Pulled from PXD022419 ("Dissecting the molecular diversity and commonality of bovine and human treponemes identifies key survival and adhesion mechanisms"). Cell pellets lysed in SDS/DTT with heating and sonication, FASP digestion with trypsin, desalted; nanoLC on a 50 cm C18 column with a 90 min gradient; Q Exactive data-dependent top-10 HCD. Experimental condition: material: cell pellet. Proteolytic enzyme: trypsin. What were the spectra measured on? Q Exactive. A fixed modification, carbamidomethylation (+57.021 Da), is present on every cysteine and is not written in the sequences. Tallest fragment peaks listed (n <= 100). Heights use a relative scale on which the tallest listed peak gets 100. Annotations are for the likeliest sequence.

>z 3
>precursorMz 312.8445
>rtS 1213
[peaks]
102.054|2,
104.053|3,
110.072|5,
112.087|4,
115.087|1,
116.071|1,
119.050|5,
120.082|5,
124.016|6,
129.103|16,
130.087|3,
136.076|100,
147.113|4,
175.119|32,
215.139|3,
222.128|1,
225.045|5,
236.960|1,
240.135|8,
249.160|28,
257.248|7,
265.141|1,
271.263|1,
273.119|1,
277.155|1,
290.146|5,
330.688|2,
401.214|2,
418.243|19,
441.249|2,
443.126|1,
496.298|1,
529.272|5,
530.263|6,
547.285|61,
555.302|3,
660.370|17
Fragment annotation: y1 +R 175.119 | y2 +D 290.146 | y3 +K 418.243 | y4 +E 547.285 | y5 +I 660.370 | y5²⁺ 330.688 | b2 +IY 277.155 | y2-NH3 273.119 | y3-NH3 401.214 | y4-H2O 529.272 | y4-NH3 530.263 | y4-H2O²⁺ 265.141 | a2 249.160 | immonium E 102.054 | immonium R-NH3 112.087 | immonium Y 136.076
Ranked matches:
- IYIEKDR (0.99)
Bond coverage: 5 of 6; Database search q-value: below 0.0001; Measured neutral mass: 935.512 Da; Order not fixed by the main ion series: I1-Y2